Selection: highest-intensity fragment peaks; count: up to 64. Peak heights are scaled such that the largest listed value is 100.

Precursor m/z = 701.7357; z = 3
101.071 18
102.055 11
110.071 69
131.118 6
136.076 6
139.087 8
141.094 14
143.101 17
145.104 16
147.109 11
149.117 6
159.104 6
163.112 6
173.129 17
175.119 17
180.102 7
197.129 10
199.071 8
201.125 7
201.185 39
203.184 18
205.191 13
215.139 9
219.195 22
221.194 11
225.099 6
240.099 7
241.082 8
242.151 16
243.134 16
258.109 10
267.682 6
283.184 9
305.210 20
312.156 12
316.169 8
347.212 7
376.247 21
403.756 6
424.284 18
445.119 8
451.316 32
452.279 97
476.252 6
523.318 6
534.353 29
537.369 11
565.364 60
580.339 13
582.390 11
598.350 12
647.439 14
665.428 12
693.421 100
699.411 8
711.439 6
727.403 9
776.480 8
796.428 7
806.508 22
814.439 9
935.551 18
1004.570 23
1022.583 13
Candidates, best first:
1. (+304.21)-FLQLESLQELM(+15.99)K(+304.21) - 99%
Calculated monoisotopic mass: 2102.1907 Da
Precursor mass error: -2.6 ppm
Source protein: Golgi brefeldin A resistant guanine nucleotide exchange factor 1 (Gbf1, F1M8X9)
Location: 1126-1137
Precursor neutral mass: 2102.185 Da
Order not shown by the fragments: L7-E9
Peak identities: b3 = 693.42, b1 = 452.28, b2 = 565.36, y1 = 451.32, y2-CH4SO = 534.35, b6-H2O = 1004.57, b4 = 806.51, cleaved tag = 305.21, b5 = 935.55, a1 = 424.28, imm. Q = 101.07, y3-CH4SO = 647.44, b6 = 1022.58, y2-H2O = 580.34, a3 = 665.43, y2 = 598.35, imm. E = 102.06, a2 = 537.37, y4-CH4SO = 776.48, y5-NH3^2+ = 476.25, y3 = 711.44

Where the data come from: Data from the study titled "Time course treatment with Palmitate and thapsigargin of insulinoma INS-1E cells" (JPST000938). Sample: Rattus rattus. Conditions of this sample: material: INS-1E insulinoma cells; strain: INS-1E. enzyme=trypsin. MS2 spectra: HCD, acquired on LTQ Orbitrap Velos.